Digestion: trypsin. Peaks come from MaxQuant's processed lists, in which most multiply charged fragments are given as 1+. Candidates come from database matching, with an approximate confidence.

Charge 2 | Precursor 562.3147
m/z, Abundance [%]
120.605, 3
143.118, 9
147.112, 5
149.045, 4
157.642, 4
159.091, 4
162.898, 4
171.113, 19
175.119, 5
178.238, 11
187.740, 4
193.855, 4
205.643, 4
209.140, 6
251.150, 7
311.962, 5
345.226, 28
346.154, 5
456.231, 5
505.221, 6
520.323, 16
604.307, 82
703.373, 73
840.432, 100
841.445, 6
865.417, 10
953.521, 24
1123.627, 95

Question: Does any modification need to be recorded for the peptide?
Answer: None.

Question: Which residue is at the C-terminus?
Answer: R, that is, arginine.

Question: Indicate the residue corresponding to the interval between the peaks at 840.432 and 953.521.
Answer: Observed difference: 113.089. Matching residue: leucine or isoleucine (L/I). Residue mass: 113.084.

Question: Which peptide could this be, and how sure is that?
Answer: {"AVLHVSGDGLR": "99%"}

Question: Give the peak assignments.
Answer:
143.118	a2
171.113	b2
175.119	y1
251.150	LH internal
345.226	y3
520.323	b5
604.307	y6
703.373	y7
840.432	y8
953.521	y9
1123.627	precursor

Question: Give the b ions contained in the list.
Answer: b2 and b5.

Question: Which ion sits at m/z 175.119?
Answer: The signal at m/z 175.119 is annotated y1: the last residue (R), charge 1+.

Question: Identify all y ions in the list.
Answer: y1, y3, y6, y7, y8 and y9.